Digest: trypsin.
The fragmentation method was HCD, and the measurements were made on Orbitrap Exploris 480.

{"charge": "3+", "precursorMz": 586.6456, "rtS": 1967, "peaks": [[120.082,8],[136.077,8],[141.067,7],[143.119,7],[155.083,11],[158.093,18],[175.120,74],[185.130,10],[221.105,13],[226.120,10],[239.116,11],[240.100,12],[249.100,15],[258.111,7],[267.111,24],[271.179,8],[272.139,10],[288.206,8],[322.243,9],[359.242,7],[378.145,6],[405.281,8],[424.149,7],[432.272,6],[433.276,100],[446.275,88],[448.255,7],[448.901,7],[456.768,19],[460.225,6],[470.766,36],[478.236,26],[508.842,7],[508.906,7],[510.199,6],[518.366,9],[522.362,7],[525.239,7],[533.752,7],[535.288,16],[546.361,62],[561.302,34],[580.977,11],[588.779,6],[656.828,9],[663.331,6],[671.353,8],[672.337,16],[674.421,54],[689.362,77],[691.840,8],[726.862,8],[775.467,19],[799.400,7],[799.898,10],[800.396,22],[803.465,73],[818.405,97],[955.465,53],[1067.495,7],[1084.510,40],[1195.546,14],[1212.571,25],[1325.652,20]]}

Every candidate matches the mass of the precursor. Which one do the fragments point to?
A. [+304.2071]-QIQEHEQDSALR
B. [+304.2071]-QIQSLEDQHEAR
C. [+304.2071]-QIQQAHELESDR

A
The b and y ion matches total 20 for A, 8 for B and 8 for C.

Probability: 0.99
Ion assignments: [(158.09, "y1-NH3"), (175.12, "y1"), (185.13, "internal AL"), (239.12, "internal EH-CO"), (240.10, "internal QE-H2O"), (249.10, "internal EH-H2O"), (258.11, "internal QE"), (267.11, "internal EH"), (271.18, "y2-NH3"), (288.21, "y2"), (359.24, "y3"), (405.28, "a1"), (433.28, "b1"), (446.28, "y4"), (470.77, "b5 2+"), (478.24, "y8 2+"), (510.20, "internal HEQD"), (518.37, "a2"), (533.75, "y9-H2O 2+"), (535.29, "b6 2+"), (546.36, "b2"), (561.30, "y5"), (656.83, "b8 2+"), (663.33, "y11 2+"), (671.35, "y6-H2O"), (672.34, "y6-NH3"), (674.42, "b3"), (689.36, "y6"), (691.84, "b9-NH3 2+"), (726.86, "b10-H2O 2+"), (775.47, "a4"), (800.40, "y7-H2O"), (803.47, "b4"), (818.41, "y7"), (955.47, "y8"), (1084.51, "y9"), (1195.55, "y10-NH3"), (1212.57, "y10"), (1325.65, "y11")]